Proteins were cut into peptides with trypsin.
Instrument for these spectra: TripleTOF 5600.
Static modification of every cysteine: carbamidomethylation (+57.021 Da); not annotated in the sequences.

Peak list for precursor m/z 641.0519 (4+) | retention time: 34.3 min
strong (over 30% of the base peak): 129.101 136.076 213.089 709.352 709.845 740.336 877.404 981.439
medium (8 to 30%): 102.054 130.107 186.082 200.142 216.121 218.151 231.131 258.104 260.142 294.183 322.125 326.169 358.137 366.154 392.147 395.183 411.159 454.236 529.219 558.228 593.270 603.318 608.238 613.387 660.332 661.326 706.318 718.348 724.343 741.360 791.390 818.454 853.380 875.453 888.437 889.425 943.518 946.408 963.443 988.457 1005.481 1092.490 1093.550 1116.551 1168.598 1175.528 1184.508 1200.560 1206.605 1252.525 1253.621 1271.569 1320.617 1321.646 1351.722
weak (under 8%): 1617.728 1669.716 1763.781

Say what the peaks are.
y1-H2O 129.101, immonium Y 136.076, y2-H2O 200.142, y2 218.151, b2 260.142, HNN internal 366.154, HNNY internal 529.219, y10 2+ 603.318, b6-H2O 706.318, y12 2+ 709.352, b6 724.343, y6 740.336, y7 877.404, b8-H2O 963.443, b8 981.439, y8-NH3 988.457, y8 1005.481, y11 1320.617

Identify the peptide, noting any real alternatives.
MKFTSEQEYPDLSKHNNYMAK [firm]

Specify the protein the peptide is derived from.
creatine kinase (A0A8C1QGM4), residues 12 to 32 (shared; other genes: 2).

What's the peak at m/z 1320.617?
The ion observed at m/z 1320.617 is y11. It represents the last 11 residues (DLSKHNNYMAK), charge 1+.

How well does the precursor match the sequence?
The calculated m/z equals 641.0504; accordingly, the error equals +2.3 ppm.